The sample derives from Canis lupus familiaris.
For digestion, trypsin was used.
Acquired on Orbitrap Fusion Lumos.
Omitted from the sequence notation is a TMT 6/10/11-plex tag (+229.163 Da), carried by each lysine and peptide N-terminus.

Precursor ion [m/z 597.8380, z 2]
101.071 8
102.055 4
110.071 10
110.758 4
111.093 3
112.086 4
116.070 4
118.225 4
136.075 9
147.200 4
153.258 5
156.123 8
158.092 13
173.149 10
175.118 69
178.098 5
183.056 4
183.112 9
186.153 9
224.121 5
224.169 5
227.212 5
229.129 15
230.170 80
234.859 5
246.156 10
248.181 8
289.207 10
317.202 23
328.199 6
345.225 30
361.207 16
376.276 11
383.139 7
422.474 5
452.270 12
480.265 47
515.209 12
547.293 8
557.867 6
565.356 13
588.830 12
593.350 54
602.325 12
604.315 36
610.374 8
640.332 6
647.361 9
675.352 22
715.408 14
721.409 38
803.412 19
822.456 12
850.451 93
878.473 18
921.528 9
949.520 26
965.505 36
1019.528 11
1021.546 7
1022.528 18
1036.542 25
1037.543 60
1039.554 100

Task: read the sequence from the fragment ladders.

For precursor m/z 597.8380 and charge 2+: neutral mass 1193.661 Da.

Take water plus a proton (19.018) as the start and read the y series from the C-terminus:
y1 175.118: +156.100 = R
y2 246.156: +71.038 = A
y3 345.225: +99.069 = V
y5 602.325: +257.100 = possibly A + W, or E + Q
y6 715.408: +113.083 = L/I
y7 878.473: +163.065 = Y
Remaining mass between the last y ion and MH+: 316.20 = S with the terminal +229.16

b ladder, starting at 1.007 for a proton, read from the N-terminus:
b1 317.202: +316.195 = S with the terminal +229.16
b2 480.265: +163.063 = Y
b3 593.350: +113.085 = L/I
b4 721.409: +128.059 = Q
b5 850.451: +129.042 = E
b6 949.520: +99.069 = V
From the end of the b ladder to the whole peptide (MH+, less water): 227.14 = possibly A + R, or L/I + N, or Q + V

The spectrum is assigned to SYIQEVAR, calculated mass 1193.661 Da. Telling L from I takes more than these masses.

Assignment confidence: near certain, 99%
Assignments:
ion	m/z
imm. Q	101.071
imm. E	102.055
imm. R-NH3	112.086
imm. Y	136.075
y(1)-NH3	158.092
y(1)	175.118
y(2)-NH3	229.129
tag ion	230.170
y(2)	246.156
a(1)	289.207
b(1)	317.202
y(3)-NH3	328.199
y(3)	345.225
a(2)	452.270
b(2)	480.265
a(3)	565.356
parent-H2O^2	588.830
b(3)	593.350
y(5)	602.325
y(6)	715.408
b(4)	721.409
a(5)	822.456
b(5)	850.451
y(7)	878.473
a(6)	921.528
b(6)	949.520